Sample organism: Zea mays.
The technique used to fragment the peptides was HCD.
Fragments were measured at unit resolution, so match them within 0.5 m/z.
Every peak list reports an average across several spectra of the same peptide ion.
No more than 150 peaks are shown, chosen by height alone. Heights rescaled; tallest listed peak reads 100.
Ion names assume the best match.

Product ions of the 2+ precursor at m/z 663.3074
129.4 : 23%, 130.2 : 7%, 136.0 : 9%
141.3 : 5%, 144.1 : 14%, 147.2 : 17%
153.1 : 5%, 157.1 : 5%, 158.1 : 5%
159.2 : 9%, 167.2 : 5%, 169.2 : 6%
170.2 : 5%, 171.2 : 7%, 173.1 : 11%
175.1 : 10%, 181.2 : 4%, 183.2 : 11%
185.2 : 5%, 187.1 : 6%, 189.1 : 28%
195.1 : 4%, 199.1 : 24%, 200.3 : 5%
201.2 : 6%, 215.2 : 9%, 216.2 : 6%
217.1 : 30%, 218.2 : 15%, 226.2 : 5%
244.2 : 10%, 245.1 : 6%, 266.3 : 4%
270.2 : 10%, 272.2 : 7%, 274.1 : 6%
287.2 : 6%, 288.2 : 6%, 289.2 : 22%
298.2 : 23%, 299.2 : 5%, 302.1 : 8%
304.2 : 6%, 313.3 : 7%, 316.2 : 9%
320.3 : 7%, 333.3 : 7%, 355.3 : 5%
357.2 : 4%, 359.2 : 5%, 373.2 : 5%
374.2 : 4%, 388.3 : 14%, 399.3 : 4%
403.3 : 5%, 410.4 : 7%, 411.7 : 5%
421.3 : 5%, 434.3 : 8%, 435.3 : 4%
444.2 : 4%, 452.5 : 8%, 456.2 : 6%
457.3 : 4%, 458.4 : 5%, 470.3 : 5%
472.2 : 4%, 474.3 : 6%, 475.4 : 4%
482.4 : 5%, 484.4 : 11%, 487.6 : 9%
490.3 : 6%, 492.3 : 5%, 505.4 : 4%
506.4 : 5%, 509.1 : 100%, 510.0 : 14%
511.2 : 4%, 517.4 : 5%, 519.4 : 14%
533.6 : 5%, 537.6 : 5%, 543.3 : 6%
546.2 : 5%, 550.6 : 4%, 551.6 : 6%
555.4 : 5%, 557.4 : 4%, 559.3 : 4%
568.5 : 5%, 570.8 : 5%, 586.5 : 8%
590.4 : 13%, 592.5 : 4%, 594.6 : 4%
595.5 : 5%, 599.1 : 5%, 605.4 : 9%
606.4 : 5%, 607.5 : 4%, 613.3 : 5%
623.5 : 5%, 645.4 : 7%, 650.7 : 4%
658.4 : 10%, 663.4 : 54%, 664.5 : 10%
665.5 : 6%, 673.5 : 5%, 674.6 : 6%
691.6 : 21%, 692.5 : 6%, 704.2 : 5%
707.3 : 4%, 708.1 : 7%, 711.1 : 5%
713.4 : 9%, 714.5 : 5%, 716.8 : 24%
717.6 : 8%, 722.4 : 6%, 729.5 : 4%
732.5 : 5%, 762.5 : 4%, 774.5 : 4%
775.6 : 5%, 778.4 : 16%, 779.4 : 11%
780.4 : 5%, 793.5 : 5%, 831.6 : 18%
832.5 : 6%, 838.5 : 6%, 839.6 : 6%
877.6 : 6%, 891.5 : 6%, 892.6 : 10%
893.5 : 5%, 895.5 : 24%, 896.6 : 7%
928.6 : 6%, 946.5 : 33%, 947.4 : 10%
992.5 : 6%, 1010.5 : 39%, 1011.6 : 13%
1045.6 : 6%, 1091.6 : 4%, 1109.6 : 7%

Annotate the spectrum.
147.2 = y1; 189.1 = a2; 199.1 = b2-H2O; 201.2 = y2-NH3; 217.1 = b2; 218.2 = y2; 272.2 = y3-NH3; 289.2 = y3; 298.2 = b3-H2O; 316.2 = b3; 388.3 = y4; 403.3 = a4; 470.3 = b5-H2O; 519.4 = y5; 590.4 = y6; 673.5 = y7-H2O; 691.6 = y7; 692.5 = y7 iso1; 838.5 = y8; 895.5 = y9; 896.6 = y9 iso1; 992.5 = y10-H2O; 1010.5 = y10; 1011.6 = y10 iso1; 1109.6 = y11

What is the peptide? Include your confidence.
DTVDGM(+15.99)TAMVAAK (98%)

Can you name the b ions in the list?
b2 and b3.

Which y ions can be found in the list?
y1, y2, y3, y4, y5, y6, y7, y8, y9, y10 and y11.